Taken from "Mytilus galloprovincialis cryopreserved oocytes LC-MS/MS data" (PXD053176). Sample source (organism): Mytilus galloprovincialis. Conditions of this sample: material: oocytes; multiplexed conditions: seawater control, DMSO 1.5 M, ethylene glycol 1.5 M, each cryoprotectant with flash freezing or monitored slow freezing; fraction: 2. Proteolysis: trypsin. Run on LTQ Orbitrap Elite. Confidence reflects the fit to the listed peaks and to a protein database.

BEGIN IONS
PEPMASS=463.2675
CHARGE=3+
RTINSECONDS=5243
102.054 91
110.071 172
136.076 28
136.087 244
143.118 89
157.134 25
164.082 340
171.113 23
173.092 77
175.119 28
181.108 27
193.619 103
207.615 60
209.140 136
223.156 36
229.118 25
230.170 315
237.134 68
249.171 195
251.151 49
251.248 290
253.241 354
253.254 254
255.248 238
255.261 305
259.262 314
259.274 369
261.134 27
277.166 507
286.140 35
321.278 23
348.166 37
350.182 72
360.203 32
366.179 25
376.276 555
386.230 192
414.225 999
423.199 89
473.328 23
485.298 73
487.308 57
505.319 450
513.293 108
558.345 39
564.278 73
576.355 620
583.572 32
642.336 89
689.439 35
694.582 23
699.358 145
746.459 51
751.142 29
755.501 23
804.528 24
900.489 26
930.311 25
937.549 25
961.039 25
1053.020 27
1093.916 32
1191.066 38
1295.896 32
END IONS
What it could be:
1. LRGWEGALEK[+229.1629]	moderate
2. LRGWEGLAEK[+229.1629]	very weak
Observed mass: 1386.781 Da
Identified fragments (top candidate):
ion	m/z
imm. E	102.054
intact tag	230.170
b6²⁺	350.182
y1	376.276
a4	485.298
y2-H2O	487.308
y2	505.319
b4	513.293
b5	642.336
y4	689.439
b6	699.358
y5	746.459